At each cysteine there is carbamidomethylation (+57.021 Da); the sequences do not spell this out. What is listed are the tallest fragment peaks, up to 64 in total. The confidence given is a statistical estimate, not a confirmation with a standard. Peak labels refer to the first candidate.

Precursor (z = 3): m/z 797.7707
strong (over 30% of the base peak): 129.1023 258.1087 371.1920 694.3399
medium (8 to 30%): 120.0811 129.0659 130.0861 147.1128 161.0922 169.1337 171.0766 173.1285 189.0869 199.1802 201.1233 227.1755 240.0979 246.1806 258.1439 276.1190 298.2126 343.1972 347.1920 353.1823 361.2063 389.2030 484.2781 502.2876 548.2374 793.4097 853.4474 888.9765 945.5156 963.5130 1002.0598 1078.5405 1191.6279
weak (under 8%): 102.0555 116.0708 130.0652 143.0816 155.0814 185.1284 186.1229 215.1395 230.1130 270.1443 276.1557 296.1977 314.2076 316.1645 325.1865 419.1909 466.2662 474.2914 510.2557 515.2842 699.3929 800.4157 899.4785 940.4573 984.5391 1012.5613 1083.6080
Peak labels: 147.1128 [y1 +K] | 276.1557 [y2 +E] | 347.1920 [y3 +A] | 510.2557 [y4 +Y] | 694.3399 [y6 +PS] | 793.4097 [y7 +V] | 963.5130 [y9 +GL] | 1078.5405 [y10 +D] | 1191.6279 [y11 +L] | 853.4474 [y16++] | 888.9765 [y17++ +A] | 945.5156 [y18++ +I] | 1002.0598 [y19++ +I] | 189.0869 [b2 +TS] | 276.1190 [b3 +S] | 389.2030 [b4 +I] | 502.2876 [b5 +I] | 129.1023 [y1-H2O] | 130.0861 [y1-NH3] | 258.1439 [y2-H2O] | 171.0766 [b2-H2O] | 258.1087 [b3-H2O] | 371.1920 [b4-H2O] | 484.2781 [b5-H2O] | 161.0922 [a2] | 361.2063 [a4] | 474.2914 [a5] | 173.1285 [SI-CO internal] | 185.1284 [IA internal] | 186.1229 [GK internal] | 199.1802 [II-CO internal] | 201.1233 [SI internal] | 215.1395 [LT internal] | 227.1755 [II internal] | 296.1977 [SII-H2O internal] | 298.2126 [IIA internal] | 314.2076 [SII internal] | 419.1909 [PSYA internal] | 548.2374 [PSYAE internal] | 102.0555 [imm E]
Interpretation: TSSIIIALTDGKLDGLVPSYAEK [99%]
Calculated monoisotopic mass: 2390.2945 Da
Explained intensity: 75%
Bond coverage: 15 of 22
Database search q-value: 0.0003
Protein match: Anthrax toxin receptor 2 (ANTXR2, P58335)
Location: 139-161
Taxon: Homo sapiens
Precursor neutral mass: 2390.290 Da
Order not fixed by the main ion series: T1-S2, L8-K12, G15-L16, P18-S19

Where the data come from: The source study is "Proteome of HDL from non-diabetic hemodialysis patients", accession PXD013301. The sample was prepared from Homo sapiens. Conditions of this sample: material: HDL from plasma; clinical group: hemodialysis, non-diabetic. Digestion of the proteins employed trypsin. Tandem mass spectra were obtained on Q Exactive.